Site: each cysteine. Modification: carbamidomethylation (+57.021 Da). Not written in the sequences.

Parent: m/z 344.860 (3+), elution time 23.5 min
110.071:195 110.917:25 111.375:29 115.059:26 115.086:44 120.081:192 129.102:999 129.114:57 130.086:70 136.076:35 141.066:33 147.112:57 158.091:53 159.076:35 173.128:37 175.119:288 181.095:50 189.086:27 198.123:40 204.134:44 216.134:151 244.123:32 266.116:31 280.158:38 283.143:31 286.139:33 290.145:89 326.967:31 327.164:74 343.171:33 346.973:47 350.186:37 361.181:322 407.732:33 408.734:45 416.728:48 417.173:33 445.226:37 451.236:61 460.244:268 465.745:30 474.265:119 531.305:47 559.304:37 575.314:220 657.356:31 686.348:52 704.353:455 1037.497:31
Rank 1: ISKETLADR
Est. probability: 0.99
Mods: none
Theoretical neutral mass: 1031.5611 Da
Bond coverage: 8 of 8
Order taken from the database: none
Annotated peaks: 129.11 [R immonium]; 158.09 [y1-NH3]; 173.13 [a2]; 175.12 [y1]; 181.10 [y3++]; 198.12 [internal SK-H2O]; 216.13 [internal SK]; 280.16 [b5++]; 290.15 [y2]; 343.17 [y3-H2O]; 361.18 [y3]; 416.73 [y7++]; 451.24 [y8-H2O++]; 460.24 [y8++]; 474.27 [y4]; 559.30 [b5]; 575.31 [y5]; 686.35 [y6-H2O]; 704.35 [y6]

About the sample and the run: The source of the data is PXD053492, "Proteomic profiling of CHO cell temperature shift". Origin (species): Cricetulus griseus. Sample details: strain: CHO-K1 (monoclonal antibody producing); material: cells; medium: SFM-II; treatment: 37 °C (no shift). Protein cleavage by trypsin. Peptides were fragmented with HCD and the spectra were recorded on Orbitrap Eclipse.